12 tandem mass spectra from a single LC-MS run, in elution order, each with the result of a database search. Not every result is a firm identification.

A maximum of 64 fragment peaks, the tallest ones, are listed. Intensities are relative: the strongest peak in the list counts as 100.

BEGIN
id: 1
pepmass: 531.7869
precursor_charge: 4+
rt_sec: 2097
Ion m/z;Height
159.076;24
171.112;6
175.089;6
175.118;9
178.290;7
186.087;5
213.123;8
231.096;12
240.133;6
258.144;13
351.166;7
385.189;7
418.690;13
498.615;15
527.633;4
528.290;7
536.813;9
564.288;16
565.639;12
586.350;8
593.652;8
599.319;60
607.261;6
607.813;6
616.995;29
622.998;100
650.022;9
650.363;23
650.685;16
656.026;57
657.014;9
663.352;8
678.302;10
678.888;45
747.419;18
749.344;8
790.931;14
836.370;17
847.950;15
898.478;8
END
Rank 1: SAVATNSHGQVSTNAAVVVRR (firm, 99%)
Labelled peaks: y18(3+) (622.998), y17(3+) (599.319), y19(3+) (656.026), y13(2+) (678.888), b2 (159.076), y14(2+) (747.419), b20(3+) (650.685), y14(3+) (498.615), y16(2+) (847.950), y15(2+) (790.931), b3 (258.144), y16(3+) (565.639), y1 (175.118), y10(2+) (536.813), y11(2+) (586.350), y17(2+) (898.478), b3-H2O (240.133), internal-AV (171.112), internal-GQ (186.087), y15(3+) (527.633)

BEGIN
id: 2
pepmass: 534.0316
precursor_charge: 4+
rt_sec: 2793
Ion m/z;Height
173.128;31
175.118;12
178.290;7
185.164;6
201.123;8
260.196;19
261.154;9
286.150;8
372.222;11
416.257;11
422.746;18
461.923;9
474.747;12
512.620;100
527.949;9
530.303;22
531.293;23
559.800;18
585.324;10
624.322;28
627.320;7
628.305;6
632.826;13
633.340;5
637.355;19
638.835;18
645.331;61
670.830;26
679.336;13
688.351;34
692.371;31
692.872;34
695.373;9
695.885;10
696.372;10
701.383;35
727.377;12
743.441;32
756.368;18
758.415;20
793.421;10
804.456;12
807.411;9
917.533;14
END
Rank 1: KKHAD[Dehydrated]SVAELGEQIDNLQR (tentative, 45%) or KKHADS[Dehydrated]VAELGEQIDNLQR (speculative, 25%) or KKHADSVAE[Dehydrated]LGEQIDNLQR (speculative, 15%)
Positional isomers that this scan does not fully resolve.
Labelled peaks under the best match: y5 (645.331), b13(2+) (688.351), b12(2+) (624.322), b10(2+) (531.293), y4 (530.303), y6 (758.415), b11(2+) (559.800), y1 (175.118), b9(2+) (474.747), y3 (416.257), y2-NH3 (286.150), y5-H2O (627.320), y5-NH3 (628.305)

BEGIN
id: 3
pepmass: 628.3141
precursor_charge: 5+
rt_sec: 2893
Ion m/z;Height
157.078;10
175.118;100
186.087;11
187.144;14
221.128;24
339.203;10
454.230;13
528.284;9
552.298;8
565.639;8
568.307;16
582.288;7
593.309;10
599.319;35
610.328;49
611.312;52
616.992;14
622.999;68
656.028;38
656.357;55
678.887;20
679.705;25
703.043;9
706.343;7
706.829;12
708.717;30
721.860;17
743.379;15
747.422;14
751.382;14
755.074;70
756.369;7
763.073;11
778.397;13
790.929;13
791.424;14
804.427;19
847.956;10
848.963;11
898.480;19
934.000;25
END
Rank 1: ANFEDTATYSAVATNSHGQVSTNAAVVVRR picked at isotope +1 (good, 90%)
Labelled peaks: y1 (175.118), y18(3+) (622.999), y19(3+) isotope (656.357), y19(3+) (656.028), y17(3+) (599.319), y21(3+) (708.717), y18(2+) (934.000), y20(3+) (679.705), y13(2+) (678.887), y17(2+) (898.480), y15(2+) isotope (791.424), y14(2+) (747.422), y15(2+) (790.929), b2 (186.087), y22(3+) (763.073), y16(2+) (847.956), y16(3+) (565.639)

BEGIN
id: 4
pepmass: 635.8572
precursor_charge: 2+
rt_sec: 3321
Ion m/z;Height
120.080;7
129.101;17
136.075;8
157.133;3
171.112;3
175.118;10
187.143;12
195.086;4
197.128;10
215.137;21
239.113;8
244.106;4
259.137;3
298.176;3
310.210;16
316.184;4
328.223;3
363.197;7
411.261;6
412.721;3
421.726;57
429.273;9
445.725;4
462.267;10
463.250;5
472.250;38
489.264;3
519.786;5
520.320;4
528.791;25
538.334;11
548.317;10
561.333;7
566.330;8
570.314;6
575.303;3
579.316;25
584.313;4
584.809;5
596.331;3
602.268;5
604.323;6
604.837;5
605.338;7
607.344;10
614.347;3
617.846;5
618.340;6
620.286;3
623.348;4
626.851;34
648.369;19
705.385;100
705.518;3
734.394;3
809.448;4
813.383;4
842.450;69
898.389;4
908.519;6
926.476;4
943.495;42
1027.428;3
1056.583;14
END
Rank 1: LTLTHGSVVSTR (firm, 99%)
Labelled peaks: y7 (705.385), y8 (842.450), y8(2+) (421.726), y9 (943.495), y9(2+) (472.250), prec-H2O(2+) (626.851), y11(2+) (579.316), y10(2+) (528.791), b2 (215.137), y6 (648.369), b3-H2O (310.210), y10 (1056.583), a2 (187.143), a5 (538.334), y1 (175.118), b2-H2O (197.128), b5-H2O (548.317), y4 (462.267), b4 (429.273), internal-TH (239.113), b5 (566.330), y5 (561.333), y3 (363.197), b6-H2O (605.338), y11-H2O(2+) (570.314), b9 (908.519), b4-H2O (411.261), y9-H2O(2+) (463.250), y10-H2O(2+) (519.786), b8 (809.448), b6 (623.348), y9-NH3 (926.476), internal-HG (195.086), internal-TLT (316.184), internal-TLT-H2O (298.176), b3 (328.223), y8-H2O(2+) (412.721), y2-NH3 (259.137)

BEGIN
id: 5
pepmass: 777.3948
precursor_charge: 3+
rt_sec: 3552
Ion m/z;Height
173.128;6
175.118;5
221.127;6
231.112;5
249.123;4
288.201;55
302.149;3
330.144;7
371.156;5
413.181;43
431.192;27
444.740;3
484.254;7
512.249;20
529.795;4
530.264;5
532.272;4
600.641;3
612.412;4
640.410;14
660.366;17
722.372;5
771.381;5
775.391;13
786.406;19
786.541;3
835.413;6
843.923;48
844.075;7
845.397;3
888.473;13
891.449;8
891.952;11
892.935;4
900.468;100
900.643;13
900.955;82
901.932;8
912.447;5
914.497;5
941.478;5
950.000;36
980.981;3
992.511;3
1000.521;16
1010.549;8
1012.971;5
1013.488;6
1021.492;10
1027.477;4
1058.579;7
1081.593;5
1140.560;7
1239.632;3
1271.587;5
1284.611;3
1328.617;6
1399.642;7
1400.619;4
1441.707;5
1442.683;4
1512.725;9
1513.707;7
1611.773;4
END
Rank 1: unknown

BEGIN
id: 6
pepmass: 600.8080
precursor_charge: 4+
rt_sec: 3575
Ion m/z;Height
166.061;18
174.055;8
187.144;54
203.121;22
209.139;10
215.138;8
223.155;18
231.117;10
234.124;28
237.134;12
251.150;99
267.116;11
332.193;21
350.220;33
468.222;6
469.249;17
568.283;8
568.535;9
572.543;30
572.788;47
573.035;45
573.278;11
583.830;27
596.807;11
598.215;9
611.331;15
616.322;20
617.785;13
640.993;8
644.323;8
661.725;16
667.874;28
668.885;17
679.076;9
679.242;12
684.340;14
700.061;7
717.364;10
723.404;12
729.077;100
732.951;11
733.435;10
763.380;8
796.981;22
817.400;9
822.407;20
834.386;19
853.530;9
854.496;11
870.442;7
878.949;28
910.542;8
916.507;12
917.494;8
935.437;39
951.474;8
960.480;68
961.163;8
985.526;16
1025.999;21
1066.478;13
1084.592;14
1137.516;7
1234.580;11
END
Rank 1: LHVMYIGRPVPAMTW[Dioxidation]FHGQK (good, 90%)
Labelled peaks: b2 (251.150), y16(2+) (960.480), y7 (935.437), b3 (350.220), y15(2+) (878.949), b12(2+) (667.874), b10(2+) (583.830), internal-VM-CO (203.121), y17(2+) (1025.999), y3 (332.193), y5 (616.322), y14(2+) (822.407), y6 (834.386), a2 (223.155), y4 (469.249), y17(3+) (684.340), y10(2+) (617.785), y8 (1066.478), internal-HV (237.134), y10 (1234.580), internal-VM (231.117), y18(3+) (717.364), internal-HV-CO (209.139), y16-H2O(2+) (951.474), b5 (644.323), y15-NH3(2+) (870.442), y9 (1137.516), y7(2+) (468.222)

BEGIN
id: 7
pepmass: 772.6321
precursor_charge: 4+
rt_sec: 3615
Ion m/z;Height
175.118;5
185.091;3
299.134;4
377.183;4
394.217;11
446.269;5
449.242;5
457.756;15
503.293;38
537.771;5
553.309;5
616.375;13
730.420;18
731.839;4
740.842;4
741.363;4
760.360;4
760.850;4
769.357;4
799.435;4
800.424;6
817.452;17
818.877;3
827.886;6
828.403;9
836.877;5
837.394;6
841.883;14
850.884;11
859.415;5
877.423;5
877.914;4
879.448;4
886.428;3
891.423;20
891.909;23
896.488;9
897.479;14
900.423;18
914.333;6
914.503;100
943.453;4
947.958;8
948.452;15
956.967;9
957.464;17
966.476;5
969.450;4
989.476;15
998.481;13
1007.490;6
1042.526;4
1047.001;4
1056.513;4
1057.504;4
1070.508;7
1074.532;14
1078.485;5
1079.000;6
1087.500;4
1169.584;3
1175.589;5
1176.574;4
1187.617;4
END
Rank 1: KAGHP[Oxidation]FM[Oxidation]WNEHLGYVLTC[Carbamidomethyl]PSNLGTGLR (speculative, 35%) or KAGHPFM[Oxidation]W[Oxidation]NEHLGYVLTC[Carbamidomethyl]PSNLGTGLR (speculative, 25%) or KAGHP[Oxidation]FMW[Oxidation]NEHLGYVLTC[Carbamidomethyl]PSNLGTGLR (speculative, 5%)
Positional isomers that this scan does not fully resolve.
Labelled peaks under the best match: y9 (914.503), y5 (503.293), b15-NH3(2+) (891.909), b15-H2O(2+) (891.423), y7 (730.420), b15(2+) (900.423), y8 (817.452), b16(2+) isotope (957.464), b16-NH3(2+) (948.452), y9(2+) (457.756), b14-H2O(2+) (841.883), y9-NH3 (897.479), y10 (1074.532), y6 (616.375), b17-H2O(2+) (998.481), b14(2+) (850.884), b4 (394.217), y9-H2O (896.488), b16(2+) (956.967), b16-H2O(2+) (947.958), y8-NH3 (800.424), b18-NH3(2+) (1079.000), b17(2+) (1007.490), b18-H2O(2+) (1078.485), y10(2+) (537.771), y11 (1175.589), y4 (446.269), y9-NH3(2+) (449.242), y1 (175.118), internal-PSN (299.134), y8-H2O (799.435), b12-H2O(2+) (731.839), y10-NH3 (1057.504), y10-H2O (1056.513), b13(2+) (769.357), b13-NH3(2+) (760.850), b12(2+) (740.842), b13-H2O(2+) (760.360), b18(2+) (1087.500), b8-H2O (969.450), y19-NH3(2+) (1042.526), internal-PS (185.091)

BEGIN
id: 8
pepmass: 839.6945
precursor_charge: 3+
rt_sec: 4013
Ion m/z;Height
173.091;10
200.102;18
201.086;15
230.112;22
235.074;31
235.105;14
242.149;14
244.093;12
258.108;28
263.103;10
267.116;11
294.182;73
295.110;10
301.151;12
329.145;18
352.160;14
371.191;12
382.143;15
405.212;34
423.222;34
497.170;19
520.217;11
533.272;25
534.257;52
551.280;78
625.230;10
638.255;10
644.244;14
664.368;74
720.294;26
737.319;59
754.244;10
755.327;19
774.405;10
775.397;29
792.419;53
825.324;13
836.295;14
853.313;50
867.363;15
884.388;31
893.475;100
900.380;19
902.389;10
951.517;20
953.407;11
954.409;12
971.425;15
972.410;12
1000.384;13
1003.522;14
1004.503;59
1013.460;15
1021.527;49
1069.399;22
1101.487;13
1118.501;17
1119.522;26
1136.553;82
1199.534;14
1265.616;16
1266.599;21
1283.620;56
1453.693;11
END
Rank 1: AGAEGS[Phospho]SNVFSM[Oxidation]FDQTQIQEFK (tentative, 50%) or AGAEGSS[Phospho]NVFSM[Oxidation]FDQTQIQEFK (tentative, 50%)
Positional isomers that this scan does not fully resolve.
Labelled peaks under the best match: y7 (893.475), y9 (1136.553), y4 (551.280), y5 (664.368), y2 (294.182), y8-NH3 (1004.503), y10 (1283.620), y6 (792.419), y4-NH3 (534.257), b9 (853.313), y8 (1021.527), y3 (423.222), y3-H2O (405.212), internal-SM[Oxidation] (235.074), y6-NH3 (775.397), internal-QE (258.108), y9-NH3 (1119.522), y4-H2O (533.272), internal-QT (230.112), b11-H2O (1069.399), y10-NH3 (1266.599), internal-SM[Oxidation]FD (497.170), b9-H3PO4 (755.327), b3 (200.102), b4 (329.145), y10-H2O (1265.616), internal-AE (201.086), internal-FSM[Oxidation] (382.143), y8-H2O (1003.522), internal-QI (242.149), internal-FS (235.105), b9-NH3 (836.295), b10 (1000.384), internal-DQ (244.093), a4 (301.151), internal-IQE (371.191), internal-M[Oxidation]F-CO (267.116), y12-CH4SO (1453.693), internal-FD (263.103), b10-H3PO4 (902.389), internal-M[Oxidation]F (295.110), b8 (754.244), y6-H2O (774.405), internal-AE-CO (173.091)

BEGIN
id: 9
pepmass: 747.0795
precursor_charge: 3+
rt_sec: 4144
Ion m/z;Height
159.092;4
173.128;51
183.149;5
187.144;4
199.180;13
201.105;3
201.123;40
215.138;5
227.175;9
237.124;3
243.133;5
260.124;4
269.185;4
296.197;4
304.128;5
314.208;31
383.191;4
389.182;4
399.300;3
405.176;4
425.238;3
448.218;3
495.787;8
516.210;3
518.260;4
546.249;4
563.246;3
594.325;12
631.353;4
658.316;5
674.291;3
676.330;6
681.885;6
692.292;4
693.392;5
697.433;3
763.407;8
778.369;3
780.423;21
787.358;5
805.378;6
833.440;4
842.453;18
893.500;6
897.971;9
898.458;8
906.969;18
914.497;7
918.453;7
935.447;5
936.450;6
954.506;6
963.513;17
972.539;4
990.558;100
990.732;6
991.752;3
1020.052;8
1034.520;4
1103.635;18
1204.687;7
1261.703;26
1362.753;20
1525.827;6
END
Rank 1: SIILEGTYTGTLPISVTW[Dioxidation]KK (good, 90%)
Labelled peaks: y8 (990.558), a2 (173.128), b2 (201.123), b3 (314.208), y11 (1261.703), y6 (780.423), y12 (1362.753), y16(2+) (906.969), y9 (1103.635), y15(2+) (842.453), y17(2+) (963.513), internal-II-CO (199.180), y4 (594.325), internal-II (227.175), y16-H2O(2+) (897.971), y16-NH3(2+) (898.458), y13(2+) (763.407), y8(2+) (495.787), y18(2+) (1020.052), y10 (1204.687), y12(2+) (681.885), y17-H2O(2+) (954.506), y13 (1525.827), y7 (893.500), internal-TL (215.138), y5 (693.392), internal-LE (243.133), b3-H2O (296.197), y15-H2O(2+) (833.440), y8-H2O (972.539), W immonium (159.092), y11(2+) (631.353), internal-TL-CO (187.144), internal-TGT (260.124), internal-TW[Dioxidation]K (448.218)

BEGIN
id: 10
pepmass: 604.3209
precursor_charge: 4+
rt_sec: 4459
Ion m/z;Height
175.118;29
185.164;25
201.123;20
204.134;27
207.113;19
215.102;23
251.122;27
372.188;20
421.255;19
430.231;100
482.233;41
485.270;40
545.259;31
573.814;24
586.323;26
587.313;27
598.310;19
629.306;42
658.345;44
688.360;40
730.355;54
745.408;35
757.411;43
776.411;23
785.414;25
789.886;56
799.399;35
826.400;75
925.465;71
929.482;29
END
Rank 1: LKGADPEDVITGAFK[GG]VLDPEGK picked at isotope +1 (good, 90%)
Labelled peaks: y4 (430.231), b8 (826.400), b9 (925.465), y6 (658.345), y7 (757.411), b5 (485.270), y12(2+) (688.360), y5 (545.259), y2 (204.134), y9(2+) (573.814), internal-DV (215.102), internal-KGAD (372.188)

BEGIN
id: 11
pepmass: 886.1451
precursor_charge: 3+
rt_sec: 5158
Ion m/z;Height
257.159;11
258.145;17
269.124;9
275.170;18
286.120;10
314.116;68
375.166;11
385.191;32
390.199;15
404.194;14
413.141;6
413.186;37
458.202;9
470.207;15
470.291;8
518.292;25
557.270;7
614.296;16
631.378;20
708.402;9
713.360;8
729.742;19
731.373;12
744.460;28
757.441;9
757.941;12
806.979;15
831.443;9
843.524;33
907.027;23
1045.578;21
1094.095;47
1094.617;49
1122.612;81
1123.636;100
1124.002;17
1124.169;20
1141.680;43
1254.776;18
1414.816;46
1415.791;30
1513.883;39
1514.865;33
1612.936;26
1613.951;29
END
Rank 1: C[Pyro-carbamidomethyl]VAVGPGGYTVVVC[Carbamidomethyl]IGQIVLLKDQK (fair, 70%)
Labelled peaks: y21(2+) (1122.612), b3 (314.116), y20(2+) (1094.095), y12 (1414.816), y10 (1141.680), y13 (1513.883), b4 (413.186), y7 (843.524), a4 (385.191), y14 isotope (1613.951), y6 (744.460), y14 (1612.936), y4 (518.292), y16(2+) (907.027), y19(2+) (1045.578), y5 (631.378), y2 (275.170), y11 (1254.776), y2-NH3 (258.145), y3 (390.199), y14(2+) (806.979), b5 (470.207), y13(2+) isotope (757.941), internal-PGGY (375.166), y2-H2O (257.159), a3 (286.120), y13(2+) (757.441), internal-GPGG (269.124), y8-NH3(2+) (470.291)

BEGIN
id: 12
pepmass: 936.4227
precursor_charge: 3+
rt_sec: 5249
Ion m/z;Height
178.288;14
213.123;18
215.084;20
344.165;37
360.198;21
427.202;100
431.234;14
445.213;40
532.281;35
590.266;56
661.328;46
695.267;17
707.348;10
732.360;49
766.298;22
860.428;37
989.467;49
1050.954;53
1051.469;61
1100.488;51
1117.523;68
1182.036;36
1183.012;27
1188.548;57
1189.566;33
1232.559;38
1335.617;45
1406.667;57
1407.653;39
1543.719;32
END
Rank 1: [Formyl]-AIMTYVSC[Carbamidomethyl]FYHAFAGAEQAETAANR (good, 85%)
Labelled peaks: b4-H2O (427.202), y11 (1117.523), y12 (1188.548), y14 (1406.667), b5-H2O (590.266), y19(2+) (1050.954), y20(2+) (1100.488), y7 (732.360), y9 (989.467), y6 (661.328), y13 (1335.617), b4 (445.213), y22(2+) (1232.559), b3 (344.165), y8 (860.428), y21(2+) (1182.036), y5 (532.281), y15 (1543.719), y3 (360.198), b2 (213.123), y4 (431.234), b6 (707.348)

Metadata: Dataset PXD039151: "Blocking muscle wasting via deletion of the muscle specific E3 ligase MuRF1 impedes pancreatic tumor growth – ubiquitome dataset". The biological source of the sample is Mus musculus. The study asks whether the muscle-specific E3 ubiquitin ligase MuRF1 is required for muscle wasting caused by pancreatic cancer. Wild-type and MuRF1 knockout mice received orthotopic KPC pancreatic tumor cells or saline (sham), and tibialis anterior muscles were collected over tumor progression. This dataset covers the ubiquitinome, measured on pooled muscle samples per group. Experimental condition: material: tibialis anterior muscle (pooled); extract: diGly (K-ε-GG) ubiquitin remnant peptide enrichment. Digestion: trypsin. Tandem mass spectra were obtained on Orbitrap Fusion Lumos by means of HCD fragmentation.